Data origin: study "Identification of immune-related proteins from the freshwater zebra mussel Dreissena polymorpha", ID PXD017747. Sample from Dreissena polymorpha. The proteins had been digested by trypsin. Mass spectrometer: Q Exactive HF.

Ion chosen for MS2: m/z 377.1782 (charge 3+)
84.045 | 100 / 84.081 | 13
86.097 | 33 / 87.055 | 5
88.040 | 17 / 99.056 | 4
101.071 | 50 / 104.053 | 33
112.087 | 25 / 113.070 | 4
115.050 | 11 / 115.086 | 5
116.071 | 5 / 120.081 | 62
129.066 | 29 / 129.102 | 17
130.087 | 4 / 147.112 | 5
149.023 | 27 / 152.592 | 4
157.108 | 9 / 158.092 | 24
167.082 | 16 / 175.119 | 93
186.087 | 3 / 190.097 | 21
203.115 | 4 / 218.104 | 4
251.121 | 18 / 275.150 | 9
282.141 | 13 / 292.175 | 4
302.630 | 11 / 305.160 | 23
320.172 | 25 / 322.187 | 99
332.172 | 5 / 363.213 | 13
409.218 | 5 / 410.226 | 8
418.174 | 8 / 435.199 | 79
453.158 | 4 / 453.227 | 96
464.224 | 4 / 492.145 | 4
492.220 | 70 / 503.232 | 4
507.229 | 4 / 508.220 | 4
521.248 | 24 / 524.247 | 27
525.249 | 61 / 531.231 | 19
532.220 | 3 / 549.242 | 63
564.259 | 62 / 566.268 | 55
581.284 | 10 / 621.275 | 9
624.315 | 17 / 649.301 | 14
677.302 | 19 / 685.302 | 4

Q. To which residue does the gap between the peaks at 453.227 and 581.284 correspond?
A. A difference of 128.057 is observed; it matches glutamine (Q), residue mass 128.059.

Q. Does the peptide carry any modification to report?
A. Modifications to report: none.

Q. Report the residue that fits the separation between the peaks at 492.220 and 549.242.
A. Here the gap is 57.022, a match for glycine (G) with its residue mass of 57.021.

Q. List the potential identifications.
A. RYDGGQMFR
Probability: 0.99

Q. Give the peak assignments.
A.
  84.05 imm(Q-NH3)
  87.06 int GG-CO
  88.04 imm(D)
  101.07 imm(Q)
  104.05 imm(M)
  112.09 imm(R-NH3)
  115.05 int GG
  120.08 imm(F)
  157.11 y1-H2O+
  158.09 y1-NH3+
  175.12 y1+
  186.09 int GQ
  218.10 b3++
  292.18 a2+
  305.16 y2-NH3+
  320.17 b2+
  322.19 y2+
  418.17 b3-NH3+
  435.20 b3+
  453.23 y3+
  464.22 a4+
  492.22 b4+
  521.25 a5+
  531.23 b5-H2O+
  532.22 b5-NH3+
  549.24 b5+
  564.26 y4-NH3+
  581.28 y4+
  649.30 a6+
  677.30 b6+

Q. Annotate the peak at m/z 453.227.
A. The m/z 453.227 peak is y3+, meaning the last 3 residues (MFR), charge 1+.